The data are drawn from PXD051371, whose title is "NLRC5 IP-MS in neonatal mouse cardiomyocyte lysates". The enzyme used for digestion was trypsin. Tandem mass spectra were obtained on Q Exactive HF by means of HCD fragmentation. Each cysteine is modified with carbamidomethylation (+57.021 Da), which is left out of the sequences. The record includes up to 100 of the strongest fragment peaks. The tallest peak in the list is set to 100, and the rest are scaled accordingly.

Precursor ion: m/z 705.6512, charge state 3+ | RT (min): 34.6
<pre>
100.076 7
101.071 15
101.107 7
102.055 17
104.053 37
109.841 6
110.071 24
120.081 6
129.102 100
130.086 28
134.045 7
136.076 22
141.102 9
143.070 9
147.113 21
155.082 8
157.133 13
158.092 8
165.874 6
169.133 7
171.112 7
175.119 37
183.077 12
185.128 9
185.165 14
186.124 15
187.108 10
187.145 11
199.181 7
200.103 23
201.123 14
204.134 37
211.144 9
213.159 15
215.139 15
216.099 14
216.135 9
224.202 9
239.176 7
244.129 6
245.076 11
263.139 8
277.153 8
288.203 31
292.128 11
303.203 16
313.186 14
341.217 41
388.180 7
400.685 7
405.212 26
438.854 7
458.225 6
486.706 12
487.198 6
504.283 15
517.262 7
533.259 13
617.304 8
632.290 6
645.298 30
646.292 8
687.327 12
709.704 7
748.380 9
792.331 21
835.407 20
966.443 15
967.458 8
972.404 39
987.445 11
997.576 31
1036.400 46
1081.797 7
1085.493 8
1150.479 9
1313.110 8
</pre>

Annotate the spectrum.
147.113	y1
204.134	y2
303.203	y3
533.259	y5
748.380	y7
835.407	y8
966.443	y9
645.298	b5
792.331	b6
1036.400	b8
129.102	y1-18
130.086	y1-17
186.124	y2-18
187.108	y2-17
972.404	b8-64
1085.493	b9-64
617.304	a5
458.225	int. KDDV
101.071	Q immonium
101.107	K immonium
102.055	E immonium
104.053	M immonium
120.081	F immonium

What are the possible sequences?
1. [Gln->pyro-Glu]-QFRTEM[Oxidation]EDLMSSKDDVGK, 99%

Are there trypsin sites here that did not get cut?
2: after R3 and K13.

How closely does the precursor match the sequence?
We calculate m/z 705.6505, so the error is +1.0 ppm.